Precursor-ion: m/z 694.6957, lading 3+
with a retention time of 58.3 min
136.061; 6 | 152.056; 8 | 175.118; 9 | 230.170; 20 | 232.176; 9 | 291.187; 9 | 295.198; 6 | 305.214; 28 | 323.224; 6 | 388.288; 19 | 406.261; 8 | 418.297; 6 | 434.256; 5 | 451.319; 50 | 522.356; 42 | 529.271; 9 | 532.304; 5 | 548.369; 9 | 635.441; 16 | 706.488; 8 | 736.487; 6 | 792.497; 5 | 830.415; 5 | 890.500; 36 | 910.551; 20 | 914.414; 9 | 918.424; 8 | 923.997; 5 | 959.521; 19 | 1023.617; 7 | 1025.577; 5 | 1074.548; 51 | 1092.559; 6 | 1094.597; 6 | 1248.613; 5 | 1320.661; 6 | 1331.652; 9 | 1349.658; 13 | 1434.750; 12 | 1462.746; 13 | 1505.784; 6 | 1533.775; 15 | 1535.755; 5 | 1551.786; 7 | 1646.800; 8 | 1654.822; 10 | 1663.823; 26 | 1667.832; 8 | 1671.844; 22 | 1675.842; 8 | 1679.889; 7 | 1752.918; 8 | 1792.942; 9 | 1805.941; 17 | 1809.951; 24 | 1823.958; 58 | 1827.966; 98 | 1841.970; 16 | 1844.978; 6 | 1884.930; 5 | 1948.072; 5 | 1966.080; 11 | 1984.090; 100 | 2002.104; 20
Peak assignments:
451.319,y1+
522.356,y2+
635.441,y3+
736.487,y4+
910.551,y6+
1025.577,y7+
418.297,b1+
890.500,b5+
1094.597,y8-H3PO4+
959.521,b6-H3PO4+
1074.548,b7-H3PO4+
1248.613,b9-H3PO4+
1349.658,b10-H3PO4+
1462.746,b11-H3PO4+
1533.775,b12-H3PO4+
305.214,cleaved tag
Ranking:
* [TMTpro]-LNRSDS[Phospho]DSSTLAK[TMTpro] (prob. 0.95)
PTMs: a TMTpro tag on the N-terminus, phosphorylation on S6 and a TMTpro tag on K13; Formula: C71[13C]14H147N20[15N]4O33P; Calculated mass: 2081.0651 Da; Matched intensity: 32%; Backbone bonds with an ion: 8 of 12; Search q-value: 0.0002; Species: Mus musculus; Precursor neutral mass: 2081.065 Da; Stretches of unproven order: N2-D5

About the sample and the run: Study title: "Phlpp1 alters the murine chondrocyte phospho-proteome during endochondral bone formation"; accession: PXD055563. organism=Mus musculus. Recorded for this sample: material: chondrocytes; extract: phosphopeptide enriched (Fe-NTA); fraction: 11. The digesting enzyme was trypsin. Data were collected on Orbitrap Fusion Lumos.